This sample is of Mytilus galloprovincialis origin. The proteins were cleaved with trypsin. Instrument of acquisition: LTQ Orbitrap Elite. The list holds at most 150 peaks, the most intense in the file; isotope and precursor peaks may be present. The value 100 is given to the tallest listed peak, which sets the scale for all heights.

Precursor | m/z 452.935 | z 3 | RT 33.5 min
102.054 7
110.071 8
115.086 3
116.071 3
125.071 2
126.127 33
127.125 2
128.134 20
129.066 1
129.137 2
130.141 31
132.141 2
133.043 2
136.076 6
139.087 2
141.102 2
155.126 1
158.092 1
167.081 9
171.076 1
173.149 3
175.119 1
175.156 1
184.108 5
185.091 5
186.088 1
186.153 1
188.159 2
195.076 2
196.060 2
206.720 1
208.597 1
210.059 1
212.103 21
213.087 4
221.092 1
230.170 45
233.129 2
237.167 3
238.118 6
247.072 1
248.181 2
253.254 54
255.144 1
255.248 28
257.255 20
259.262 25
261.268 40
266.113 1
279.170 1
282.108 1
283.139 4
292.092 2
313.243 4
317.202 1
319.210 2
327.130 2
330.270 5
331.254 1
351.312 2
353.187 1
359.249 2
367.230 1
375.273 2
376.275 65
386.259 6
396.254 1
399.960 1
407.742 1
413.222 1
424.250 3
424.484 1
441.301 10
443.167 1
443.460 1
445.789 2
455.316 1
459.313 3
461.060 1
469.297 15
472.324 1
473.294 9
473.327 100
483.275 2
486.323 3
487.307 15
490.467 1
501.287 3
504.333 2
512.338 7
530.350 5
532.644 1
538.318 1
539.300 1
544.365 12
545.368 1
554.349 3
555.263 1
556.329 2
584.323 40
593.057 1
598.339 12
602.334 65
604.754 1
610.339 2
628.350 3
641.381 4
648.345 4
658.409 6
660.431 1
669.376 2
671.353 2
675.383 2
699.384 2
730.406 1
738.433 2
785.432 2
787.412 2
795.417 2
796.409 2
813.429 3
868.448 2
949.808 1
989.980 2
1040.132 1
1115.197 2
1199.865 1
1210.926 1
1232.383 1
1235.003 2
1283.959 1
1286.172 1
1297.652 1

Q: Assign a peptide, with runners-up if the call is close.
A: EK[TMT6plex]DPNAPK[TMT6plex] - almost certain, 99%

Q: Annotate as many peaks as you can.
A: 376.275 (y1) | 473.327 (y2) | 237.167 (y2 2+) | 544.365 (y3) | 658.409 (y4) | 487.307 (b2) | 602.334 (b3) | 699.384 (b4) | 813.429 (b5) | 359.249 (y1-NH3) | 455.316 (y2-H2O) | 641.381 (y4-NH3) | 738.433 (y5-NH3) | 469.297 (b2-H2O) | 584.323 (b3-H2O) | 795.417 (b5-H2O) | 796.409 (b5-NH3) | 102.054 (a1) | 459.313 (a2) | 785.432 (a5) | 158.092 (internal NA-CO) | 184.108 (internal PN-CO) | 185.091 (internal DP-CO) | 186.088 (internal NA) | 212.103 (internal PN) | 213.087 (internal DP) | 283.139 (internal PNA) | 327.130 (internal DPN) | 473.294 (internal K[TMT6plex]D) | 230.170 (intact tag) | 126.127 (reporter ion) | 127.125 (reporter ion) | 128.134 (reporter ion) | 129.137 (reporter ion) | 130.141 (reporter ion) | 545.368 (y3 iso1)

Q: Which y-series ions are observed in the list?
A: y1, y2, y3 and y4.

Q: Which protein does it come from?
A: High mobility group protein B1 (MGAL_10B077304, A0A8B6H1K1), residues 91 to 98.

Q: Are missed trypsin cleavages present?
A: Cleavage did not occur after K2; the total is 1.